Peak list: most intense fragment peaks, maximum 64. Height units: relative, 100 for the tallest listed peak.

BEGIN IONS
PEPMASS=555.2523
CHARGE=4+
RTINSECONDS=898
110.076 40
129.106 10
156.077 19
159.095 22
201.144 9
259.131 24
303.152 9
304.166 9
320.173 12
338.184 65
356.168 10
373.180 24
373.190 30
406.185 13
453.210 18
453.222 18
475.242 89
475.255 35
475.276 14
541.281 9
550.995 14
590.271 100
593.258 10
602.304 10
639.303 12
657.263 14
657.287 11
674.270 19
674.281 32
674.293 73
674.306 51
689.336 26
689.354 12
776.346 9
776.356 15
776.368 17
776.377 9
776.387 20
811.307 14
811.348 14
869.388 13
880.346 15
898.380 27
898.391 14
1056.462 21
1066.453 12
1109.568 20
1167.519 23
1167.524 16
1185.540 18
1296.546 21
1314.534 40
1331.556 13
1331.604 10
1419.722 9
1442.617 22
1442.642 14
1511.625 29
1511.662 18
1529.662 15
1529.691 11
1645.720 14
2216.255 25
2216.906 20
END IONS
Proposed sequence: RTDWDHSWTEQSVDYRH
Estimated confidence: confident
Mods: none | Formula: C96H132N30O32 | Calculated monoisotopic mass: 2216.9624 Da | Error: +8.0 ppm | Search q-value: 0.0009 | Protein match: Cytokine receptor common subunit gamma (IL2RG, P31785) | Protein positions: 190-206 | Species: Homo sapiens | Order not fixed by the main ion series: R1-D3, W4-D5, W8-T9, Y15-R16
Ions assigned:
m/z 156.077: y1
m/z 320.173: int(YR)
m/z 373.180: b3
m/z 406.185: b6^2+
m/z 475.242: y3
m/z 550.995: precursor-NH3^4+
m/z 590.271: y4
m/z 593.258: b9^2+
m/z 657.263: b5-NH3
m/z 674.293: b5
m/z 689.336: y5
m/z 776.368: y6
m/z 811.348: b6
m/z 898.380: b7
m/z 1066.453: b8-H2O
m/z 1167.519: b9-H2O
m/z 1296.546: b10-H2O
m/z 1314.534: b10
m/z 1442.617: b11
m/z 1511.625: b12-H2O
m/z 1529.662: b12

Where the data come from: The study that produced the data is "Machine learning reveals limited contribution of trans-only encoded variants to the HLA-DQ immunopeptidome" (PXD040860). The origin of the sample is Homo sapiens. Sample conditions: run type: fraction series; strain: IHW09100; material: HLA-homozygous B lymphoblastoid cells; medium: RPMI with 15% fetal bovine serum and sodium pyruvate; extract: HLA-DQ-bound peptides (SPVL3 antibody affinity eluate); fraction: RP-HPLC fraction 19. The peptides went into the measurement without being digested by a protease. Tandem mass spectra were obtained on TripleTOF 5600.